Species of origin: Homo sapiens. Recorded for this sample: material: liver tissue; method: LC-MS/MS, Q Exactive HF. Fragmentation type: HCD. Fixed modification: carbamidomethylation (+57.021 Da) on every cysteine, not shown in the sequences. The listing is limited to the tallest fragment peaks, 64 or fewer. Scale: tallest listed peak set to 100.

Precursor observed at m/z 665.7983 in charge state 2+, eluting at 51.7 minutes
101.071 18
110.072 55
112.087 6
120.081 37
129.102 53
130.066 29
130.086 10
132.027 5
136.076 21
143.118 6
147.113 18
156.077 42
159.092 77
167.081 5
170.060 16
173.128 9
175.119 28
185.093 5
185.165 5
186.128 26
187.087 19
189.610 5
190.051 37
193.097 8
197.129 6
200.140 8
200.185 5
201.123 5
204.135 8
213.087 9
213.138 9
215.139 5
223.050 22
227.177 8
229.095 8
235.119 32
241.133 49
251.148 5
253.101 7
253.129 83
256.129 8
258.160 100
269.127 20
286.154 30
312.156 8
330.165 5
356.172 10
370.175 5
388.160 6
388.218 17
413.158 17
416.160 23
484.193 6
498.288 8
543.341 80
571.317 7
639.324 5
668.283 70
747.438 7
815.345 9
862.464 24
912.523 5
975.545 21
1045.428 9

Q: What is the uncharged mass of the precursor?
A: Neutral mass: 1329.582 Da; formula: (m/z − 1.00728) × 2.

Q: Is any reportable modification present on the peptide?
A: No, nothing to report.

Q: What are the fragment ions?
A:
y1 +H	156.077
y2 +P	253.129
y3 +C	413.158
y4 +A	484.193
y6 +PS	668.283
y7 +F	815.345
y9 +ET	1045.428
b2 +WV	286.154
y2-H2O	235.119
a2	258.160
int(PS-H2O)	167.081
int(PS)	185.093
int(PSA)	256.129
int(VET-H2O)	312.156
int(VET)	330.165
int(PSAC)	416.160
H immonium	110.072
F immonium	120.081
W immonium	159.092

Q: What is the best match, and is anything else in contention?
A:
#1 WVETFPSACPH: 0.99

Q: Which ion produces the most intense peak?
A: m/z 258.160: a2, the first 2 residues (WV), charge 1+, minus CO.

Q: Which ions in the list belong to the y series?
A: y1, y2, y3, y4, y6, y7 and y9.